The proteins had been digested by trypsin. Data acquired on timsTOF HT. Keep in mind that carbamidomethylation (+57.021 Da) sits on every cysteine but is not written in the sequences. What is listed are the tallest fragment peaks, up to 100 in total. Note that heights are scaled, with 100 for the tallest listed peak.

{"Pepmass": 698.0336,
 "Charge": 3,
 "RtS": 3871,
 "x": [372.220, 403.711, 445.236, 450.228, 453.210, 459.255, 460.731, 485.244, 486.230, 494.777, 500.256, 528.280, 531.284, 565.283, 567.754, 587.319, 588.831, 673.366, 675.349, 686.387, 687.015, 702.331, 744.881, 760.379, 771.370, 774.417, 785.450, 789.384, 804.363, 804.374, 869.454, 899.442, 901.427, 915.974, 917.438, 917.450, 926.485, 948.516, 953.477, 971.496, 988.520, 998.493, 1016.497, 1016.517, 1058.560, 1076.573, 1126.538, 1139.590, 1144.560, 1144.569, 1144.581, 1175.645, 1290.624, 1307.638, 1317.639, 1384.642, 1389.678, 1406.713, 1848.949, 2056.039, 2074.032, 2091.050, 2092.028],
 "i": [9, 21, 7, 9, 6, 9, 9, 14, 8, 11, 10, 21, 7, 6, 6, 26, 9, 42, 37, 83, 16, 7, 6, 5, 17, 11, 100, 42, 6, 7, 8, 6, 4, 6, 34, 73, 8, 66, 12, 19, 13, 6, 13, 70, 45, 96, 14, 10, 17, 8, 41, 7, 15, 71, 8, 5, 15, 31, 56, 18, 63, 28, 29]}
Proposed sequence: EREIFNQVQYVVQSGPAK
Posterior probability: 99%
Also possible: nothing close
Formula: C93H146N26O29
Monoisotopic mass: 2091.0749 Da
Precursor error: +1.9 ppm
Bond coverage: 11 of 17
Measured neutral mass: 2091.079 Da
Residues the ladder does not order: E1-I4, G15-K18
Matched peaks:
372.220 y4
450.228 b7-H2O²⁺
459.255 y5
500.256 b8-NH3²⁺
528.280 b4
587.319 y6
675.349 b5
686.387 y7
744.881 b12-NH3²⁺
771.370 b6-H2O
785.450 y8
789.384 b6
899.442 b7-H2O
917.450 b7
948.516 y9
988.520 a8
998.493 b8-H2O
1016.517 b8
1058.560 y10-H2O
1076.573 y10
1144.569 b9
1175.645 y11
1290.624 b10-NH3
1307.638 b10
1389.678 b11-NH3
1406.713 b11